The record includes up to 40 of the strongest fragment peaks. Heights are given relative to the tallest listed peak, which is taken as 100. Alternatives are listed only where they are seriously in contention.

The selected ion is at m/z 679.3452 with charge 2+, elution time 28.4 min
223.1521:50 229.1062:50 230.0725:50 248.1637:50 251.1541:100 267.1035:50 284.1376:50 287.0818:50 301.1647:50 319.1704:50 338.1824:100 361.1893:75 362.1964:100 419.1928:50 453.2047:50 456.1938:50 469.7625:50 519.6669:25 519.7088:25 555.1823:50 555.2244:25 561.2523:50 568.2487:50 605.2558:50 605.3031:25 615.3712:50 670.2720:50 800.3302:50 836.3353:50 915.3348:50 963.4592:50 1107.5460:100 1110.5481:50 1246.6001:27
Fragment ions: 248.1637: y2+ +TK, 1107.5460: y9+, 251.1541: b2+ +HI, 1110.5481: b9+, 361.1893: internal NVF
ID: HIQENQNVFTK 90%
Chemical formula: C59H92N18O19 | Error: -2.0 ppm | Share of listed intensity explained: 21% | Cleavages seen: 2 of 10

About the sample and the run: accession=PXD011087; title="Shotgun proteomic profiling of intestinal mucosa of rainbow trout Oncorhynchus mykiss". This sample is of Oncorhynchus mykiss origin. Protease used: trypsin. Source instrument: TripleTOF 5600.